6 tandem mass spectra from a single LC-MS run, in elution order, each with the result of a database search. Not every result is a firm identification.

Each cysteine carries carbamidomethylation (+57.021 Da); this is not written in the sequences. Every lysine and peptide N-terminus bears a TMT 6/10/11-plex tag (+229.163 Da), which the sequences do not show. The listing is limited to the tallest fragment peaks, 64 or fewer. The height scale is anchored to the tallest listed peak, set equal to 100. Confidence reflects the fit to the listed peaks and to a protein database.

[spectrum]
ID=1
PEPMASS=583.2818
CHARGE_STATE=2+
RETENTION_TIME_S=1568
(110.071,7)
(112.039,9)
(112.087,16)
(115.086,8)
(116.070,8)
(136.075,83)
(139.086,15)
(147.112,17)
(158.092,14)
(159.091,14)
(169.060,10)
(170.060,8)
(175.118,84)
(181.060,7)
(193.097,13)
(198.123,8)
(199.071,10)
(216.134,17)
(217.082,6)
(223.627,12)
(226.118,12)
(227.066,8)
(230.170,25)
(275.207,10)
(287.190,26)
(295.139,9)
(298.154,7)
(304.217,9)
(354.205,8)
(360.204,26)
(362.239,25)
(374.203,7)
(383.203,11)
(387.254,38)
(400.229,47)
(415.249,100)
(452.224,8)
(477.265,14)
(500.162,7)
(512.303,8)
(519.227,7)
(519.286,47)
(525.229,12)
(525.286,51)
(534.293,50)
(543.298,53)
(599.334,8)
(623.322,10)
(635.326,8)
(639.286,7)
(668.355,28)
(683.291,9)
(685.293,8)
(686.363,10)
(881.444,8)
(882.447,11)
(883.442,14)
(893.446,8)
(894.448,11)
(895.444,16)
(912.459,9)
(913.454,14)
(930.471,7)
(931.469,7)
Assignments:
- imm R-NH3, 112.087
- y1-NH3, 158.092
- y1, 175.118
- intact tag, 230.170
- b1, 287.190
- y3-NH3, 383.203
- a2, 387.254
- y3, 400.229
- b2, 415.249
- b3, 512.303
- p-H3PO4 2+, 534.293
- b4, 599.334
- b5-H3PO4, 668.355
What it could be:
1. GQPSS[Phospho]PQR, 98%
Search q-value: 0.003
Neutral mass: 1164.549 Da
Termini: one end was not made by the enzyme

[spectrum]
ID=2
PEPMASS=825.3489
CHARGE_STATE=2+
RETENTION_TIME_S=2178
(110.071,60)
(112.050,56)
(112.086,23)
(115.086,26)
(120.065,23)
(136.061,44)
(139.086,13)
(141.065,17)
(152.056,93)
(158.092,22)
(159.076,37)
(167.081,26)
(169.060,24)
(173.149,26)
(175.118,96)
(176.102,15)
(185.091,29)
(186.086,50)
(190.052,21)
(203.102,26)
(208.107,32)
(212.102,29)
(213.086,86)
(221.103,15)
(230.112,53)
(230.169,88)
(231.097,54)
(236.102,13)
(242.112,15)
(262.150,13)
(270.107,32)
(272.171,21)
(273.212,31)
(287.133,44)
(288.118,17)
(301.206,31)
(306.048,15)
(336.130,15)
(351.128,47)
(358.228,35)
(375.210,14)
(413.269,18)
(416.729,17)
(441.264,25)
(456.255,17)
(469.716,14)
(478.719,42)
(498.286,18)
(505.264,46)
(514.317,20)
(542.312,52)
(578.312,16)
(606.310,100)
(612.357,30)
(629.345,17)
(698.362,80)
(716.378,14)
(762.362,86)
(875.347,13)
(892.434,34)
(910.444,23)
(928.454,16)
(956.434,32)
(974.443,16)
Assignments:
- y1, 120.065
- y2-H2O, 230.112
- intact tag, 230.169
- y2-NH3, 231.097
- a1, 273.212
- y3-H2O, 287.133
- y3-NH3, 288.118
- b1, 301.206
- b2, 358.228
- b3-CH4SO, 441.264
- b3, 505.264
- b4-CH4SO, 542.312
- a4, 578.312
- b4, 606.310
- b5-CH4SO, 629.345
- b6-H3PO4, 762.362
- b8-H3PO4, 974.443
What it could be:
1. AGM[Oxidation]TSS[Phospho]PDATTGQT, 45%
2. AGM[Oxidation]TS[Phospho]SPDATTGQT, 15%
Localization is not certain.
Neutral mass: 1648.683 Da

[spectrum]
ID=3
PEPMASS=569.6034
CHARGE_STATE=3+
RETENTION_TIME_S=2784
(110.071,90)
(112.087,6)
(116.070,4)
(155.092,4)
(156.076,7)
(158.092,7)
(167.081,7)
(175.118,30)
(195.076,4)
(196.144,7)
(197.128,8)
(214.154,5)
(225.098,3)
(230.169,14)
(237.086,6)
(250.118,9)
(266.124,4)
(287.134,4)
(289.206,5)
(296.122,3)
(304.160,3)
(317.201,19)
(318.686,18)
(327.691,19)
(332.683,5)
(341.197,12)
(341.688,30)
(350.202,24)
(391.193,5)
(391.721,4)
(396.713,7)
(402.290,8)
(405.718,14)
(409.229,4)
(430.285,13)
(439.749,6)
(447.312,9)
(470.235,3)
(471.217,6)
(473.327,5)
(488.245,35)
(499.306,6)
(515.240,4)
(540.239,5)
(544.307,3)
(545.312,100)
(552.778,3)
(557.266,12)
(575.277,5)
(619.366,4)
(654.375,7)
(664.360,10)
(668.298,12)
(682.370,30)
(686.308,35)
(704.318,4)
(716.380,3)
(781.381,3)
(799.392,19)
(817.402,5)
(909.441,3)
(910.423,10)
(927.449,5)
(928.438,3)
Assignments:
- imm H, 110.071
- imm R-NH3, 112.087
- y1-NH3, 158.092
- y1, 175.118
- intact tag, 230.169
- internal HQ, 266.124
- y2-NH3, 287.134
- a1, 289.206
- y2, 304.160
- b1, 317.201
- b4-NH3 2+, 332.683
- b4 2+, 341.197
- y3, 391.193
- b5-NH3 2+, 396.713
- a2, 402.290
- b2, 430.285
- y4-H2O, 470.235
- y4-NH3, 471.217
- y4, 488.245
- y5-H3PO4, 557.266
- b4-NH3, 664.360
- y6-H3PO4, 686.308
- y7-H3PO4, 799.392
- y8-H3PO4, 927.449
What it could be:
1. SINHQIES[Phospho]PSER via the M+1 peak, 60%
2. S[Phospho]IN[Deamidated]HQIESPSER, 25%
Neutral mass: 1705.788 Da (M+1 peak)

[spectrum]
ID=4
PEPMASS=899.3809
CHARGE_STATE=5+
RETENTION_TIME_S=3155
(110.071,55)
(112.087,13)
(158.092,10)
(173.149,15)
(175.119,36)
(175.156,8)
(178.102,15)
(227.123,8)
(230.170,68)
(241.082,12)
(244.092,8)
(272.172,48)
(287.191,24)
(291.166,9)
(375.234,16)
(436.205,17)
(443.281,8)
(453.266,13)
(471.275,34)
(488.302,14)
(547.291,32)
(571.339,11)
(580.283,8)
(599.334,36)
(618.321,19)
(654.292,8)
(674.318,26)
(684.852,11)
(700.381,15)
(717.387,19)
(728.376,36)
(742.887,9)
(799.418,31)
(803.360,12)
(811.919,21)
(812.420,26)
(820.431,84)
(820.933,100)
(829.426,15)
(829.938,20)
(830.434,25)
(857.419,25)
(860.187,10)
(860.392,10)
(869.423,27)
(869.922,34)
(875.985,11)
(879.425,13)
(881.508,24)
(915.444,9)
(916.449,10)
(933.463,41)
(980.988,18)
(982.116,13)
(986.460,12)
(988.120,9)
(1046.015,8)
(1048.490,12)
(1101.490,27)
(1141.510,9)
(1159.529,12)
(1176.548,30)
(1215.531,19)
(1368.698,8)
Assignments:
- imm H, 110.071
- imm R-NH3, 112.087
- y1-NH3, 158.092
- y1, 175.119
- intact tag, 230.170
- b1, 287.191
- y3, 375.234
- a3, 443.281
- b3-H2O, 453.266
- b3, 471.275
- a4, 571.339
- b4, 599.334
- y5, 618.321
- a5, 700.381
- y6, 717.387
- b5, 728.376
- a6, 829.426
- a6 iso1, 830.434
- b6, 857.419
- y8-H2O, 915.444
- y8-H2O iso1, 916.449
- y8, 933.463
- y15 2+, 980.988
- b7, 986.460
- y9, 1048.490
- b8, 1101.490
- y10-NH3, 1159.529
- y10, 1176.548
- b9, 1215.531
What it could be:
1. GPSQEEEDNHS[Phospho]DEEDRAS[Phospho]EPKSQDQDSEVNELSR via the M+2 peak, 70%
2. GPSQEEEDNHS[Phospho]DEEDRASEPKS[Phospho]QDQDSEVNELSR via the M+2 peak, 10%
3. GPSQEEEDNHSDEEDRAS[Phospho]EPKS[Phospho]QDQDSEVNELSR via the M+2 peak, 5%
Localization is not certain.
Neutral mass: 4491.868 Da (M+2 peak)

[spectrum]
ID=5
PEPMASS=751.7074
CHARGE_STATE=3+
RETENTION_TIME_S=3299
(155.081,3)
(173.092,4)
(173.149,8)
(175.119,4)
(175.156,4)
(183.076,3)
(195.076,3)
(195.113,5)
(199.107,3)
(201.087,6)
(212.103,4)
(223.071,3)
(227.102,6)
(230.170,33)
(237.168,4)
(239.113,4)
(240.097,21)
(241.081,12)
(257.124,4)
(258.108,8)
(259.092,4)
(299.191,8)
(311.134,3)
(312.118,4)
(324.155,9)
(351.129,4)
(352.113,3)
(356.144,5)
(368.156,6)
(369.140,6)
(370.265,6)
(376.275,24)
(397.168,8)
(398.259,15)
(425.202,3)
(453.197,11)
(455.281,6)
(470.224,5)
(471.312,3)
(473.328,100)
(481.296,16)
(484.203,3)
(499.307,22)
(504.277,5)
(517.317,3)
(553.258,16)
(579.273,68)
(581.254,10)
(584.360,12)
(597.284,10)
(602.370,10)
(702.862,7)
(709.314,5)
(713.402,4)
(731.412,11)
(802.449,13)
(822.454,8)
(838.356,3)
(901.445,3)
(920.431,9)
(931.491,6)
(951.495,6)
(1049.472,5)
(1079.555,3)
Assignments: no assignments
What it could be: none found
Neutral mass: 2252.100 Da

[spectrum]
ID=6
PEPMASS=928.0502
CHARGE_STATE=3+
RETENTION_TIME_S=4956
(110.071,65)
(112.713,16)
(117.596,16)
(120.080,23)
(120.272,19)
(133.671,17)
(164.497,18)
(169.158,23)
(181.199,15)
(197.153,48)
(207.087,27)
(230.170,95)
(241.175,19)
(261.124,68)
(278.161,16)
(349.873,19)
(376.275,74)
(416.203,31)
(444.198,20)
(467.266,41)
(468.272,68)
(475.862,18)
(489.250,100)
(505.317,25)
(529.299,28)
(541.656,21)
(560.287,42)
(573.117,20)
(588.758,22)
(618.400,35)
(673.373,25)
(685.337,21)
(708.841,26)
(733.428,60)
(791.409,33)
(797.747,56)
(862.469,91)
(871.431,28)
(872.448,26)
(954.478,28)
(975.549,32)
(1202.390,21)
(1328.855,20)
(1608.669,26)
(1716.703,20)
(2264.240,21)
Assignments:
- imm H, 110.071
- intact tag, 230.170
- y1, 376.275
- b3, 489.250
- y2, 505.317
- b4, 560.287
- y3, 618.400
- b5, 673.373
- y4, 733.428
- y5, 862.469
- b7-H3PO4, 871.431
- y6, 975.549
What it could be:
1. GSDALS[Phospho]ETS[Phospho]S[Phospho]VS[Phospho]HIEDLEK, 40%
2. GSDALS[Phospho]ET[Phospho]S[Phospho]SVS[Phospho]HIEDLEK, 20%
3. GSDALS[Phospho]ET[Phospho]SS[Phospho]VS[Phospho]HIEDLEK, 20%
4. GSDALS[Phospho]ET[Phospho]S[Phospho]S[Phospho]VSHIEDLEK, 10%
Localization is not certain.
Neutral mass: 2781.129 Da

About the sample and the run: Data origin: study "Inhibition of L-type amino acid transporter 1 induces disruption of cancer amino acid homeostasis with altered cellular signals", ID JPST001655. The sample originates from Homo sapiens. Sample details: material: biliary tract cancer cells; strain: KKU-100; time: 15 min; extract: Fe(III)-IMAC phosphopeptide enrichment. Proteins were cut into peptides with trypsin. The mass spectrometer used for acquisition was Q Exactive.